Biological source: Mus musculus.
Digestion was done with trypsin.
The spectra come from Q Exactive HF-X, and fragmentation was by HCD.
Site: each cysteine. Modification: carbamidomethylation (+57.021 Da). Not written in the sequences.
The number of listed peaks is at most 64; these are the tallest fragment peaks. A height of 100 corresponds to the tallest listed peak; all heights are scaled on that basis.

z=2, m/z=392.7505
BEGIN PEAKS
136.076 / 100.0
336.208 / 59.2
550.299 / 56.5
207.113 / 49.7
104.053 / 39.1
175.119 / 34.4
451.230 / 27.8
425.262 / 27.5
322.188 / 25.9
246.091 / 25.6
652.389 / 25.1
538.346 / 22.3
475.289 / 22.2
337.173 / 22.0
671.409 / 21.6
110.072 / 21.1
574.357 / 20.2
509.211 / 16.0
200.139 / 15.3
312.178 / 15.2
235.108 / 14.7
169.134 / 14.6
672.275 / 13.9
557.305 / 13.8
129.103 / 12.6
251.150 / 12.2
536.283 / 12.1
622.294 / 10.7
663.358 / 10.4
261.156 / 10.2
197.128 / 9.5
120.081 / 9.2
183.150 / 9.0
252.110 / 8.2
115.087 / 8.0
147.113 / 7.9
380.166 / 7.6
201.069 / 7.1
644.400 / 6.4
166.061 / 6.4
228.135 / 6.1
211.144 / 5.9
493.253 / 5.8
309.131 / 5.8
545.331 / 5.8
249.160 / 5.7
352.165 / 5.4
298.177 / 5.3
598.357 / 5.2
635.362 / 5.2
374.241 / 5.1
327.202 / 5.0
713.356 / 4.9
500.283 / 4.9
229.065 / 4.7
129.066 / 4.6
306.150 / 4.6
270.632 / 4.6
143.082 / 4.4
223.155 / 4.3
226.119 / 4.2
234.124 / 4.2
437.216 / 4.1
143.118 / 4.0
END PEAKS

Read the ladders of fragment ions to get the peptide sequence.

Since the precursor at m/z 392.7505 has charge 2+, its neutral mass is 783.486 Da.

y ladder from the C-terminus, baseline water + proton = 19.018:
y1 147.113: +128.095 = K
y2 261.156: +114.043 = N
y3 374.241: +113.085 = L/I
y4 475.289: +101.048 = T
y5 574.357: +99.068 = V
y6 671.409: +97.052 = P
Interval from the last y ion to the full peptide (MH+): 113.08 = L/I

The peptide matched here is LPVTINK; its mass is calculated as 783.485 Da. These steps cannot tell L from I.

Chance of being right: 99%
Peak identities: 336.208: y6++, 475.289: y4, 671.409: y6, 574.357: y5, 129.103: y1-H2O, 261.156: y2, 183.150: a2, 147.113: y1, 211.144: b2, 374.241: y3, 327.202: y6-H2O++